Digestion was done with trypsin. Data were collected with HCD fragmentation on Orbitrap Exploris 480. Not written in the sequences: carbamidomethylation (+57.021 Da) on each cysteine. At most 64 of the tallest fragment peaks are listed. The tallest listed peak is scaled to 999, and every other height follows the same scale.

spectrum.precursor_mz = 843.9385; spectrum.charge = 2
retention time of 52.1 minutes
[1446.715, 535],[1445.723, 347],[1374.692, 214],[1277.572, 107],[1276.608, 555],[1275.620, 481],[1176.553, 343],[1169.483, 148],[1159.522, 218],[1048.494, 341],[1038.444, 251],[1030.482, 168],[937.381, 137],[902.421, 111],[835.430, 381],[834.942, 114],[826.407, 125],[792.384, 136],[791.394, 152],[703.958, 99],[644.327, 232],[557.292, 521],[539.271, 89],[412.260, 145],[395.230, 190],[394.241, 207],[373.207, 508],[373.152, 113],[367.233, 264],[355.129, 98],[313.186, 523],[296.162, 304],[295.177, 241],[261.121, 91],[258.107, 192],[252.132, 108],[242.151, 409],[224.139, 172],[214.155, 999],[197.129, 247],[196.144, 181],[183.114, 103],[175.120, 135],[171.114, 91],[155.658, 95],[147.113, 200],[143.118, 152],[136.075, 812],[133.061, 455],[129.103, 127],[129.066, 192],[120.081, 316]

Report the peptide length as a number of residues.
The peptide is 15 residues long.

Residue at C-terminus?
Lysine, i.e. K.

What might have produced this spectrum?
  QIAVVQEQFSPSPEK (confidence 99%)

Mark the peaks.
immonium F at 120.081, y1-18 at 129.103, int. AV-28 at 143.118, y1 at 147.113, int. AV at 171.114, a2 at 214.155, b2-18 at 224.139, b2 at 242.151, int. QE at 258.107, b3-18 at 295.177, b3-17 at 296.162, b3 at 313.186, y3 at 373.207, b4-18 at 394.241, b4-17 at 395.230, b4 at 412.260, y5 at 557.292, y6 at 644.327, y7 at 791.394, p-18^2+ at 834.942, p-17^2+ at 835.430, y8-17 at 902.421, y9-18 at 1030.482, y9 at 1048.494, y10-17 at 1159.522, y10 at 1176.553, y11 at 1275.620, y12 at 1374.692, y13 at 1445.723, y13 M+1 at 1446.715

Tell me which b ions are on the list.
b2, b3 and b4.